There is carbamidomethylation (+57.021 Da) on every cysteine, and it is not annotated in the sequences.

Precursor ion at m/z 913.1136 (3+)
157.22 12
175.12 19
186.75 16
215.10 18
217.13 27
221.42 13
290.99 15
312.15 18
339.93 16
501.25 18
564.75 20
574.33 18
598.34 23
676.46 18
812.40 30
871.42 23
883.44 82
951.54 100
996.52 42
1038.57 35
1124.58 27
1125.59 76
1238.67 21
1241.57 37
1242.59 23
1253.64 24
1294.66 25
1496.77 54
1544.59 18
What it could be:
#1 VDDEEKQHFIPFQQIAMETYIR (fairly confident, 90%)
Modified residues: none | Formula: C123H185N31O38S | Monoisotopic mass: 2736.3218 Da | Error: -1.0 ppm | Share of listed intensity explained: 43% | Bond coverage: 8 of 21 | Source protein: Dedicator of cytokinesis protein 5 (DOCK5, Q9H7D0) | Residues: 337-358 | Species: Homo sapiens | Precursor neutral mass: 2736.319 Da | Order not shown by the fragments: V1-D2, D3-F9, P11-Q13, M17-I21
Matched peaks: y(1) 175.12, b(2) 215.10, PFQQ internal 501.25, b(9)(2+) 564.75, y(6) 812.40, b(14)(2+) 871.42, y(7) 883.44, y(8) 996.52, y(9) 1124.58, b(10) 1241.57, y(12) 1496.77

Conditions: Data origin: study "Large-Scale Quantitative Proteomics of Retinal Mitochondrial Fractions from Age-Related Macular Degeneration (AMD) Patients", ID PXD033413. Derived from Homo sapiens. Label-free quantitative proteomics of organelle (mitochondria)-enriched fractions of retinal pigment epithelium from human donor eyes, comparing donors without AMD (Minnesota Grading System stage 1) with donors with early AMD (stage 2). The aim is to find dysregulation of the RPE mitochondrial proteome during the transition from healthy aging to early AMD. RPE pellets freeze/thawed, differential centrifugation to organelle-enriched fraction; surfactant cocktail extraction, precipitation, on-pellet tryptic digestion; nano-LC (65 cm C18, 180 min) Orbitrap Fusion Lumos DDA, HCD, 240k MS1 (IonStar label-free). Sample conditions: material: retinal pigment epithelium, organelle-enriched fraction; clinical group: no AMD (Minnesota Grading System stage 1). The proteins were cleaved with trypsin. Data acquired on Orbitrap Fusion Lumos.